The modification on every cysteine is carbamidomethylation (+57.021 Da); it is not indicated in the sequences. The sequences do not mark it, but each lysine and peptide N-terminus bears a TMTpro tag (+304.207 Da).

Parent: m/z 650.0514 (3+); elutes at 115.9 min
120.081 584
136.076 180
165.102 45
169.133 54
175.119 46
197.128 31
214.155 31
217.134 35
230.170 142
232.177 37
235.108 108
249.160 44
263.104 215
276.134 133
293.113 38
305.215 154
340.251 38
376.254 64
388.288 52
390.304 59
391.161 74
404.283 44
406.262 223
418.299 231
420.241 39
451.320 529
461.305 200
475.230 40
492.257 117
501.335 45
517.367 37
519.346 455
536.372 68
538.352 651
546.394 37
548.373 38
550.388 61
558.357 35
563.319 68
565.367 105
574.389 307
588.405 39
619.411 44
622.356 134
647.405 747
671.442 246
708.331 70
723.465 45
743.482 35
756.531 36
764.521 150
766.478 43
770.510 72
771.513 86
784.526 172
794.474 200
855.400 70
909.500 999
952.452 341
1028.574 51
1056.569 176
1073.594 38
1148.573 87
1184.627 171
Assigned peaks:
909.50: b5+
647.41: b3+
538.35: y2+
120.08: immonium F
451.32: y1+
519.35: b2+
406.26: b1+
263.10: int(FD)
794.47: b4+
1056.57: b6+
1184.63: b7+
305.22: tag ion
764.52: y4+
276.13: int(QF)
235.11: int(FD-CO)
391.16: int(QFD)
1028.57: a6+
501.34: b2-H2O+
619.41: a3+
766.48: a4+
Suggested sequence: TIQFDFQILSK - 99%
Calculated monoisotopic mass: 1947.1326 Da
Intensity explained: 60%
Backbone bonds with an ion: 9 of 10
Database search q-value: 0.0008
Source protein: Integrin alpha-5 (Itga5, P11688)
Protein's organism: Mus musculus
Measured neutral mass: 1947.132 Da
Stretches of unproven order: none

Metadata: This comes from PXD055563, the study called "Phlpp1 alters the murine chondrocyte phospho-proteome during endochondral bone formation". The material is from Mus musculus. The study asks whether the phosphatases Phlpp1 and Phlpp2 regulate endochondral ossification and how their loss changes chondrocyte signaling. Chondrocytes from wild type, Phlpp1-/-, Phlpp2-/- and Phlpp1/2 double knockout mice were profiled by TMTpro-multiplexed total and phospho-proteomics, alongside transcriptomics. Sample details: material: chondrocytes; extract: total protein (unenriched); fraction: 07. Protein cleavage by trypsin. The data come from Orbitrap Fusion Lumos.